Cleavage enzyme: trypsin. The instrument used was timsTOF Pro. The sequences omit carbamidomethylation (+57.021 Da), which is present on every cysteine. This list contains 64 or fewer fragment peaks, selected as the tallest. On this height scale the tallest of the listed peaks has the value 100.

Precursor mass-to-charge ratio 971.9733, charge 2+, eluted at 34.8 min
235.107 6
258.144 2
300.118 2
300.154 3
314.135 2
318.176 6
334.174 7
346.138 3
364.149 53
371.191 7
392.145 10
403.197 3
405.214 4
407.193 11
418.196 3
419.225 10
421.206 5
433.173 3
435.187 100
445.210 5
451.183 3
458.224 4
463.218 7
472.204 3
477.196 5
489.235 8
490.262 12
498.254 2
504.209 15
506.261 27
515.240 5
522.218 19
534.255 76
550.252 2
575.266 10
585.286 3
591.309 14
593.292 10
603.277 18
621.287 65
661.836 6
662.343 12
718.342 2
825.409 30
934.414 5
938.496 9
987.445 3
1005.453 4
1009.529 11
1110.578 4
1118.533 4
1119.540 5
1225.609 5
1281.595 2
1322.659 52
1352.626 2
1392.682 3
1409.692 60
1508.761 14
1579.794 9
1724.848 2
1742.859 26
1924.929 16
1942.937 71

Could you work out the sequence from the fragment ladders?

Precursor m/z 971.9733 at 2+ works out to 1941.932 Da neutral mass.

We read the y series from the C-terminus, starting from water plus a proton (19.018):
y 318.176: +299.158 = a gap, perhaps L/I + W
y 419.225: +101.049 = T
y 490.262: +71.037 = A
y 591.309: +101.047 = T
y 662.343: +71.034 = A
y 825.409: +163.066 = Y
y 938.496: +113.087 = L/I
y 1009.529: +71.033 = A
y 1110.578: +101.049 = T
y 1225.609: +115.031 = D
y 1322.659: +97.050 = P
y 1409.692: +87.033 = S
y 1508.761: +99.069 = V
y 1579.794: +71.033 = A
y 1742.859: +163.065 = Y
Difference between MH+ and the last y ion: 200.08 = a gap, perhaps A + E

Series: b; read from: N-terminus; start: a proton (1.007):
b 364.149: +363.142 = an unassigned stretch
b 435.187: +71.038 = A
b 534.255: +99.068 = V
b 621.287: +87.032 = S
b 718.342: +97.055 = P
b 934.414: +216.072 = a gap, perhaps D + T, or E + S
b 1005.453: +71.039 = A
b 1118.533: +113.080 = L/I
b 1281.595: +163.062 = Y
b 1352.626: +71.031 = A

What the steps support is <200.08>YAVSPDTALYATAT<299.158>; they leave the rest open. Leu and Ile weigh the same, so both are written L.

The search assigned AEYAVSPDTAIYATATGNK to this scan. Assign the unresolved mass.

AE accounts for the 200.08 gap (calc. 200.080).
GNK accounts for the 299.158 gap (calc. 299.159).
The whole peptide comes to 1941.932 Da, against 1941.932 measured.

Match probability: 0.99
What each peak is: 435.187 is b4, 534.255 is b5, 1942.937 is p, 621.287 is b6, 1409.692 is y14, 364.149 is b3, 1322.659 is y13, 825.409 is y8, 506.261 is a5, 1742.859 is y17, 603.277 is b6-H2O, 591.309 is y6, 1508.761 is y15, 662.343 is y7, 490.262 is y5, 1009.529 is y10, 407.193 is a4, 593.292 is a6, 419.225 is y4, 1579.794 is y16, 938.496 is y9, 334.174 is internal YAV, 463.218 is internal EYAV, 318.176 is y3, 661.836 is y13 2+, 235.107 is internal YA, 421.206 is internal YAVS, 1225.609 is y12, 1119.540 is b11 isotope, 934.414 is b9, 1110.578 is y11, 1118.533 is b11, 1005.453 is b10, 987.445 is b10-H2O, 1392.682 is y14-NH3, 346.138 is b3-H2O, 300.118 is internal SPD, 718.342 is b7, 1352.626 is b13, 1724.848 is y17-H2O, 258.144 is internal AVS, 1281.595 is b12, 498.254 is internal PDTAI, 314.135 is internal PDT